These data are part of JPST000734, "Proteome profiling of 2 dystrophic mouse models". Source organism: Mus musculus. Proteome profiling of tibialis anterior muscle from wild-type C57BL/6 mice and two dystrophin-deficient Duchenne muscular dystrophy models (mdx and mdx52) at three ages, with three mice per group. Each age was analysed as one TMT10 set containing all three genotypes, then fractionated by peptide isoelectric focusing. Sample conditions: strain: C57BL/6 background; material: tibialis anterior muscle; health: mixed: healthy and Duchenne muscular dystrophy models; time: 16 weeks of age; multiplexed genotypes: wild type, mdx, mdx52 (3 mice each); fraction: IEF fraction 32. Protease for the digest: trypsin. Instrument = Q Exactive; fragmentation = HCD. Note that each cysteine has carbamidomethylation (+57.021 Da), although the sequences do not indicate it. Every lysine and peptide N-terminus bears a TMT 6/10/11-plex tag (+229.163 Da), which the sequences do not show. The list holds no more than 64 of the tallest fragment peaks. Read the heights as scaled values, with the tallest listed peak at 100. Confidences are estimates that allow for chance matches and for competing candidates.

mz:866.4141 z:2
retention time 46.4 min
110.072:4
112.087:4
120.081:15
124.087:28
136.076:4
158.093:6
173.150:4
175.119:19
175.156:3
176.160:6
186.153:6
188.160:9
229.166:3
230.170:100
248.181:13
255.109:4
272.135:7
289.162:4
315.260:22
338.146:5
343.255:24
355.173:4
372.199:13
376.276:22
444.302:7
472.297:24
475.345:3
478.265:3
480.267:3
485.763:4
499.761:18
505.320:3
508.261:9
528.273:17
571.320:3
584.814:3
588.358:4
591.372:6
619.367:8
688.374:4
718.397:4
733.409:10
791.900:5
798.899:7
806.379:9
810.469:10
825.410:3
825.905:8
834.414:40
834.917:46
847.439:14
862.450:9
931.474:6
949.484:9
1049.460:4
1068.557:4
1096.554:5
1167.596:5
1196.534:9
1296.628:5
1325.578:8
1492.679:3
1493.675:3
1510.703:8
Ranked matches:
1. IQ(deam)FNESFAEM(ox)NR (0.99)
Modifications: deamidation on Q2 and oxidation on M10
Calculated mass: 1730.8137 Da
Intensity explained: 63%
Bond coverage: 11 of 11
Neutral mass: 1730.814 Da
Residues the ladder does not order: none
Fragment assignments: Imm-R-NH3 at 112.087, Imm-F at 120.081, y1-NH3 at 158.093, y1 at 175.119, tag ion at 230.170, y2-NH3 at 272.135, y2 at 289.162, a1 at 315.260, b1 at 343.255, y3-CH4SO at 372.199, a2 at 444.302, b2 at 472.297, a3 at 591.372, b3 at 619.367, b4 at 733.409, y7-CH4SO at 806.379, prec-CH4SO++ at 834.414, prec-CH4SO++ M+1 at 834.917, b5 at 862.450, b6-H2O at 931.474, b6 at 949.484, y9-CH4SO at 1049.460, a7 at 1068.557, b7 at 1096.554, b8 at 1167.596, y10-CH4SO at 1196.534, b9 at 1296.628, y11-CH4SO at 1325.578